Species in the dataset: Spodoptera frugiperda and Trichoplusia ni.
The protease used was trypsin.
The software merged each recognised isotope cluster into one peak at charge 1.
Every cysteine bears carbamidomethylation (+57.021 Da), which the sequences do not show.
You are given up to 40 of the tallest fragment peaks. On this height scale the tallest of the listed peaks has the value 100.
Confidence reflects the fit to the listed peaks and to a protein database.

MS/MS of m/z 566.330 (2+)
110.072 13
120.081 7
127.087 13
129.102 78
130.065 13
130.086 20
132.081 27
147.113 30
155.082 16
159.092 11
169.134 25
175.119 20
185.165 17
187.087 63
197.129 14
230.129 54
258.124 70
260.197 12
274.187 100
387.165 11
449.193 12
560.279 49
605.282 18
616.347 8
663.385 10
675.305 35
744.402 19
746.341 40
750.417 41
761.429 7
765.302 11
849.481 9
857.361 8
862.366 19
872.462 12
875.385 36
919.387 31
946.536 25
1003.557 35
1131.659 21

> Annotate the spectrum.
| m/z | ion |
|---|---|
| 147.11 | y1 |
| 260.20 | y2 |
| 663.39 | y5 |
| 750.42 | y6 |
| 849.48 | y7 |
| 946.54 | y8 |
| 1003.56 | y9 |
| 616.35 | b6 |
| 744.40 | b7 |
| 872.46 | b8 |
| 129.10 | y1-H2O |
| 130.09 | y1-NH3 |
| 1131.66 | precursor |
| 120.08 | imm(F) |

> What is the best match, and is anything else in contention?
KGPVSFQQLK (99%)